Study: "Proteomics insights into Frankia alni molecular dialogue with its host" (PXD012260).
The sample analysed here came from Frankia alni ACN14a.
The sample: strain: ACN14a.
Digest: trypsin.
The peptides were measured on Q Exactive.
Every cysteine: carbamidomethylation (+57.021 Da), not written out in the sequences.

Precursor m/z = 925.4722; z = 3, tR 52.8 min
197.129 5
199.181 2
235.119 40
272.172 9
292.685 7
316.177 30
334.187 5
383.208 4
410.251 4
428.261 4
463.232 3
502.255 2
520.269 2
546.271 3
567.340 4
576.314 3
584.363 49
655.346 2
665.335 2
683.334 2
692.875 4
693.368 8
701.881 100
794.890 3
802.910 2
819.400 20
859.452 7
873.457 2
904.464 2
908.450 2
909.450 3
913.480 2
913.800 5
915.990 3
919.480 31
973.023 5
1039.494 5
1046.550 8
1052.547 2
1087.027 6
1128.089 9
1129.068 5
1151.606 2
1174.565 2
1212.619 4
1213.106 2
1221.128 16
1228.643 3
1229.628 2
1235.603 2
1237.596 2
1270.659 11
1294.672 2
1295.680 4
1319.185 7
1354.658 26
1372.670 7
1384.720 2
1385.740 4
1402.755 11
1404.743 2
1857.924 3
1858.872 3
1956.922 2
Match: HPVWYFNILSDPHVELQDGPVRR
Confidence: fairly high, 90%
Not ruled out: none in contention
Mods: none
Calculated monoisotopic mass: 2773.4089 Da
Matched intensity: 81%
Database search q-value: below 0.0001
Protein match: Nitroreductase (FRAAL1613, Q0RQA8)
Position in protein: 77-99
Taxon: Frankia alni
Measured neutral mass: 2773.395 Da
Ions assigned:
y5: 584.363
y5 2+: 292.685
y12: 1402.755
y12 2+: 701.881
y14 2+: 802.910
y15 2+: 859.452
y16 2+: 915.990
y17 2+: 973.023
y18 2+: 1046.550
y19 2+: 1128.089
y20 2+: 1221.128
y21 2+: 1270.659
y22 2+: 1319.185
b2: 235.119
b3: 334.187
b4: 520.269
b5: 683.334
b11: 1372.670
y5-NH3: 567.340
y9-NH3: 1052.547
y10-NH3 2+: 576.314
y12-NH3: 1385.740
y12-H2O 2+: 692.875
y12-NH3 2+: 693.368
y20-NH3 2+: 1212.619
b3-H2O: 316.177
b4-H2O: 502.255
b11-H2O: 1354.658
b13-H2O 2+: 794.890
b18-H2O 2+: 1087.027
parent-H2O 3+: 919.480
internal PV: 197.129
internal PVW: 383.208
internal GPVR: 410.251
internal PHVE: 463.232
internal PVWY: 546.271